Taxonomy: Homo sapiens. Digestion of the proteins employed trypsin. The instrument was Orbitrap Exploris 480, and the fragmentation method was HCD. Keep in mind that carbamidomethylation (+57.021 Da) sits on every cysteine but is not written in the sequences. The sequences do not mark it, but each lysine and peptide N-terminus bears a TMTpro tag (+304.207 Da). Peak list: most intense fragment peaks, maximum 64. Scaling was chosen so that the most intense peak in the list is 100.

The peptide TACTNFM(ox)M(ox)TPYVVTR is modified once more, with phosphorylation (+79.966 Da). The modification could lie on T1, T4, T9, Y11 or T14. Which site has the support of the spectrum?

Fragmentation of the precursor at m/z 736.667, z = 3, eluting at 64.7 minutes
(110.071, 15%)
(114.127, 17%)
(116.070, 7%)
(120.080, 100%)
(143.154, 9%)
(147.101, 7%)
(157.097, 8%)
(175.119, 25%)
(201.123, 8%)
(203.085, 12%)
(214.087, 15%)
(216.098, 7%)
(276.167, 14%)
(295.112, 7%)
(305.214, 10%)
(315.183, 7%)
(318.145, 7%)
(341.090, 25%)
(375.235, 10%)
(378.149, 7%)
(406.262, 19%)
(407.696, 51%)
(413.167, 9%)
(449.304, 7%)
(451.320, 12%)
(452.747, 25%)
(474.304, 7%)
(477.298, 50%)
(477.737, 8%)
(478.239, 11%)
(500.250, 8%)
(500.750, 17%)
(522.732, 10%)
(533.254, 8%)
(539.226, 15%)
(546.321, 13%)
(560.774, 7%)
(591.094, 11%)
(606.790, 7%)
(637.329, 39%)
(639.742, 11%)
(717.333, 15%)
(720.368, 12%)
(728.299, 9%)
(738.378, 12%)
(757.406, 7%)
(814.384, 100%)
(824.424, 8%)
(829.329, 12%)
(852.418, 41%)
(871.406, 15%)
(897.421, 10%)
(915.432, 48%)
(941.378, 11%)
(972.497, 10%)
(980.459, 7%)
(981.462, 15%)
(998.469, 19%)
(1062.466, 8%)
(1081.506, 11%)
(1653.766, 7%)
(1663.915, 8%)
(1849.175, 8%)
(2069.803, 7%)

The site is Y11, that is, TACTNFM(ox)M(ox)TPY(ph)VVTR. Putting the modification on Y11 matches y6²⁺ at 407.696, y5 at 717.333 and y6 at 814.384; putting it on T9 does not. The assignment to Y11 agrees with y2 at 276.167, y3 at 375.235 and y4 at 474.304, while the assignment to T14 does not. The fragment evidence, y6²⁺ at 407.696, y6 at 814.384 and y7 at 915.432, agrees with Y11 but not with T4.

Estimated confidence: secure, 99%
Annotated peaks: y1 175.12 | y2 276.17 | y3 375.24 | y4 474.30 | y5 717.33 | y6 814.38 | y6²⁺ 407.70 | y7 915.43 | y8 1062.47 | b1 406.26 | b2 477.30 | b3 637.33 | b4 738.38 | b5 852.42 | y7-H2O 897.42 | y8-CH4SO 998.47 | y8-H2O²⁺ 522.73 | b4-H2O 720.37 | a2 449.30 | a5 824.42 | int VT 201.12 | int TN 216.10 | int FM(ox) 295.11 | int PY(ph) 341.09 | int PY(ph)VV 539.23 | Imm-F 120.08 | tag ion 305.21